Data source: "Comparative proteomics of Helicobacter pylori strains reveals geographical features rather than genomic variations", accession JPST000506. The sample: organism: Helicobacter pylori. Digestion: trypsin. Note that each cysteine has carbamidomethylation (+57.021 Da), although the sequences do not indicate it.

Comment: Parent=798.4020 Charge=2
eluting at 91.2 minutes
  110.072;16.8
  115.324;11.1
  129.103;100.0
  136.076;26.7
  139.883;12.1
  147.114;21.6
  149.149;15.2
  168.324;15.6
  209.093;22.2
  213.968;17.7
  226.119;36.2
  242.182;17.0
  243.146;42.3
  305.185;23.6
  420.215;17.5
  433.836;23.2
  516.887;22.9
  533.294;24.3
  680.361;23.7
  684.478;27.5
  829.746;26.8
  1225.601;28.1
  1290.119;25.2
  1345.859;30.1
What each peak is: y1-H2O 129.103; b2 243.146; b2-NH3 226.119; y11 1225.601; y5 533.294; y6 680.361; y3 305.185; y1 147.114; y4 420.215
Top hit: NKQDDTTLFIDASK
Probability correct: 99%
Mods: none
Monoisotopic mass: 1594.7839 Da
Bonds covered: 7 of 13
Neutral mass: 1594.789 Da